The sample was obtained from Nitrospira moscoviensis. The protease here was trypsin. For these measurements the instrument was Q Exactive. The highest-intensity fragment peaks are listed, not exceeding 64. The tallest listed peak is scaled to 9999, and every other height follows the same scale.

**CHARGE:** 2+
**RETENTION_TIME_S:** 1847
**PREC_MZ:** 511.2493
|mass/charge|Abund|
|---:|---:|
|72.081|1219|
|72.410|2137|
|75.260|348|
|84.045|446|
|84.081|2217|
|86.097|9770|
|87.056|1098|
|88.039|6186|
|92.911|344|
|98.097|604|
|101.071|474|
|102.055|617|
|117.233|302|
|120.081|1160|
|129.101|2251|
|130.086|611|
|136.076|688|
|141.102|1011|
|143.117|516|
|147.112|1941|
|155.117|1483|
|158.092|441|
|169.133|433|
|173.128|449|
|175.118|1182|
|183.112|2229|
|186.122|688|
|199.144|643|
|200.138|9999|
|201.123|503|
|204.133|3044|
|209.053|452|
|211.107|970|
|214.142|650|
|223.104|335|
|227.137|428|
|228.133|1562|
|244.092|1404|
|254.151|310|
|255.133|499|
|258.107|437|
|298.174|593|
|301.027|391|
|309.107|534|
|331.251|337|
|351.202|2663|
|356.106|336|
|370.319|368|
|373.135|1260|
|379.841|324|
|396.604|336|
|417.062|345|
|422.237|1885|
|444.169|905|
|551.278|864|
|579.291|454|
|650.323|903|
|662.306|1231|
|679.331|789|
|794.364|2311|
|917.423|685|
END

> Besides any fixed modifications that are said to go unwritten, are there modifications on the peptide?
No, none.

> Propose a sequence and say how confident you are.
1. NLDQEAFGK, probability 99%

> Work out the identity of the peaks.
{"84.045": "imm E-H2O", "84.081": "imm K-NH3", "86.097": "imm L/I", "87.056": "a1", "88.039": "imm D", "101.071": "imm Q", "102.055": "imm E", "120.081": "imm F", "129.101": "y1-H2O", "130.086": "y1-NH3", "147.112": "y1", "186.122": "y2-H2O", "200.138": "a2", "204.133": "y2", "211.107": "b2-NH3", "228.133": "b2", "244.092": "int. DQ", "258.107": "int. QE", "351.202": "y3", "373.135": "int. DQE", "422.237": "y4", "444.169": "int. DQEA", "551.278": "y5", "662.306": "y6-NH3", "679.331": "y6", "794.364": "y7"}

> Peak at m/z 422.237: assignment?
The ion y4 gives the peak at m/z 422.237; it corresponds to the last 4 residues (AFGK), charge 1+.

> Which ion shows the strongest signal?
The peak at m/z 200.138 is assigned to a2, which represents the first 2 residues (NL), charge 1+, minus CO.

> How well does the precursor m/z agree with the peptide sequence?
Since the calculated m/z is 511.2511, the error works out to -3.5 ppm.